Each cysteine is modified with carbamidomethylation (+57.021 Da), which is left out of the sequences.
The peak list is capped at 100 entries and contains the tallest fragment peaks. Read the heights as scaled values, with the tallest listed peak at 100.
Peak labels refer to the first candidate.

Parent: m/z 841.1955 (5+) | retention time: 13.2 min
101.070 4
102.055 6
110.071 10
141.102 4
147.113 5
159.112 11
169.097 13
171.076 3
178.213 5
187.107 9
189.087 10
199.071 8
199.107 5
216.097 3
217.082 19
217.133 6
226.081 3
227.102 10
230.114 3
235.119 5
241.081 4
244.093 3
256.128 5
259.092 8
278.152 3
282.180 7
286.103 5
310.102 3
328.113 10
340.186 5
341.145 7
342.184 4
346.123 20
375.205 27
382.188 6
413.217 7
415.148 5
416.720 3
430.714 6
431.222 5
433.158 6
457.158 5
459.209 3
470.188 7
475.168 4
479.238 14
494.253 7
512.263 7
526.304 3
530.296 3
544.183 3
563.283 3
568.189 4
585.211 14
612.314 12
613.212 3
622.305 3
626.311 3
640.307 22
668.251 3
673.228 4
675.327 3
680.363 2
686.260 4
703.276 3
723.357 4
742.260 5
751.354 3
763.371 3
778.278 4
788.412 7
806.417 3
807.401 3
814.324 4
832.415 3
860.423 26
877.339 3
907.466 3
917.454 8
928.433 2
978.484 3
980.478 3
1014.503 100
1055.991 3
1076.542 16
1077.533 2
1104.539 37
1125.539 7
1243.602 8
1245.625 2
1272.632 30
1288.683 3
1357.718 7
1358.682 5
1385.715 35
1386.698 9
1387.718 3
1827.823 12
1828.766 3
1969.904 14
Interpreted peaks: [(101.07, "immonium Q"), (102.06, "immonium E"), (110.07, "immonium H"), (147.11, "y1"), (159.11, "a2"), (169.10, "b2-H2O"), (187.11, "b2"), (256.13, "b3-H2O"), (278.15, "y2"), (282.18, "PAL internal"), (328.11, "SEE-H2O internal"), (340.19, "EIP internal"), (341.15, "PEN internal"), (346.12, "SEE internal"), (375.21, "y3"), (382.19, "PFH internal"), (413.22, "PFPA internal"), (433.16, "SSEE internal"), (459.21, "SEEI internal"), (470.19, "PENE internal"), (475.17, "EESE internal"), (479.24, "PPFH internal"), (494.25, "y4-H2O"), (512.26, "y4"), (526.30, "PFPAL internal"), (585.21, "PENED internal"), (622.31, "y10++"), (640.31, "PELYH internal"), (675.33, "y5"), (686.26, "PENEDT internal"), (723.36, "PPFHPF internal"), (788.41, "y6"), (877.34, "b8"), (917.45, "y7"), (1014.50, "y8"), (1125.54, "y9-NH3"), (1243.60, "y10"), (1827.82, "y15")]
Sequence: VSSEESEEIPPFHPFHPFPALPENEDTQPELYHPMK
Confidence: fairly high
Mods: none
Molecular formula: C192H273N45O60S
Theoretical neutral mass: 4200.9415 Da
Error: -0.1 ppm
Intensity explained: 49%
Cleavages seen: 12 of 35
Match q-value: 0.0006
Precursor neutral mass: 4200.941 Da

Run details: The proteins had been digested by trypsin. Which instrument? Orbitrap Fusion Lumos.